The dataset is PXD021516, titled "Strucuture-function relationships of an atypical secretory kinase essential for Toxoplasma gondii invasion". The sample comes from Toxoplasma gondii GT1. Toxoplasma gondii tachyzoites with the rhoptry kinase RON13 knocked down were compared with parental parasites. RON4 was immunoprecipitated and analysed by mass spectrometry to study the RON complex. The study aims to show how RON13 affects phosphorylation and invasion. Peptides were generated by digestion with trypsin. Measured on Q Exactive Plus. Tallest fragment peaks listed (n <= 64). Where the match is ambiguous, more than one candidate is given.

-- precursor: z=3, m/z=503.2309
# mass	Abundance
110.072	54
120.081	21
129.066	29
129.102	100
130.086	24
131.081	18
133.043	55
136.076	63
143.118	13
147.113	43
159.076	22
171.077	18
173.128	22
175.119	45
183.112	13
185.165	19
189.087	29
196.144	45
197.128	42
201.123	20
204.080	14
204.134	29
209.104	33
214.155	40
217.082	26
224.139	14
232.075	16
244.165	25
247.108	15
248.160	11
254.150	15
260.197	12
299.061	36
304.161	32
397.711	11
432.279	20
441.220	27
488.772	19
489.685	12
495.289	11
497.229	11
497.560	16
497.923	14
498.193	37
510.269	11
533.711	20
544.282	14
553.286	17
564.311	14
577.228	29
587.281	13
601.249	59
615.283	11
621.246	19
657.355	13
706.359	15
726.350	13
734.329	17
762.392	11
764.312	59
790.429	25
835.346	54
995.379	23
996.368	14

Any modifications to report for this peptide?
Yes. Modification list: carbamidomethylation on C6 and carbamidomethylation on C9.

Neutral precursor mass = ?
Take the m/z, subtract 1.00728, multiply what remains by 3, and you get 1506.671 Da.

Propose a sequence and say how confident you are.
- QILSAC[Carbamidomethyl]AYC[Carbamidomethyl]HER - near certain

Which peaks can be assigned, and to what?
immonium Y (136.076); y4+ (601.249); y5+ (764.312); immonium C(cam) (133.043); y6+ (835.346); immonium H (110.072); y1+ (175.119); a2+ (214.155); y7++ (498.193); y2+ (304.161); y9++ (577.228); y3+ (441.220); y7+ (995.379); y8++ (533.711); precursor-H2O+++ isotope (497.560); b2-H2O+ (224.139); y7-NH3++ (489.685); b5-H2O+ (495.289); precursor-H2O+++ (497.229)

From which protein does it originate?
non-specific serine/threonine protein kinase (TGGT1_217600, S7V1I8), residues 291 to 302.

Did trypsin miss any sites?
None were missed.